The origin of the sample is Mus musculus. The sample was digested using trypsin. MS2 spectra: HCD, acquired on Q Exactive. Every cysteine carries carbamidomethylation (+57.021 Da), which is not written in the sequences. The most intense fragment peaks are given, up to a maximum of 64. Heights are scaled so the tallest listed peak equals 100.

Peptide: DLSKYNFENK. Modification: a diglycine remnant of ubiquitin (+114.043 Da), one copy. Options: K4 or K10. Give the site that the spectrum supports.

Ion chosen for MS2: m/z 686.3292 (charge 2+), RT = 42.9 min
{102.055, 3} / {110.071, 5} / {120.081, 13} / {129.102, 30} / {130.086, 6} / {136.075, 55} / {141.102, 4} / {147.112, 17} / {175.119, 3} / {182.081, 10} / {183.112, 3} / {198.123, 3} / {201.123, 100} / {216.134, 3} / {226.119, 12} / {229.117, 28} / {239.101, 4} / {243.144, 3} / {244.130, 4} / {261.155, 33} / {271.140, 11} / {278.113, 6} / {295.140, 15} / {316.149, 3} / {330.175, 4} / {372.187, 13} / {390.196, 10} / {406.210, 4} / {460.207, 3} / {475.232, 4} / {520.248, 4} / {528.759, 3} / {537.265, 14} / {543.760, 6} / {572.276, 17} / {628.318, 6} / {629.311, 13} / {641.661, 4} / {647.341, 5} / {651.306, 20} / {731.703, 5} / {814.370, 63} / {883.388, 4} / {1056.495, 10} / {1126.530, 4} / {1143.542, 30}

Localization to K4 is in line with y1 at 147.112, y4 at 537.265 and y6 at 814.370; localization to K10 is not. The site is K4, that is, DLSK[GG]YNFENK.

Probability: 99%
Peak assignments: 147.11 (y1 +K), 261.16 (y2 +N), 390.20 (y3 +E), 537.27 (y4 +F), 651.31 (y5 +N), 814.37 (y6 +Y), 1056.50 (y7 +K[GG]), 528.76 (y7²⁺), 1143.54 (y8 +S), 572.28 (y8²⁺), 229.12 (b2 +DL), 316.15 (b3 +S), 129.10 (y1-H2O), 130.09 (y1-NH3), 243.14 (y2-H2O), 244.13 (y2-NH3), 372.19 (y3-H2O), 201.12 (a2), 278.11 (YN internal), 330.18 (SK[GG] internal), 406.21 (K[GG]Y internal), 520.25 (K[GG]YN internal), 102.06 (immonium E), 120.08 (immonium F), 136.08 (immonium Y)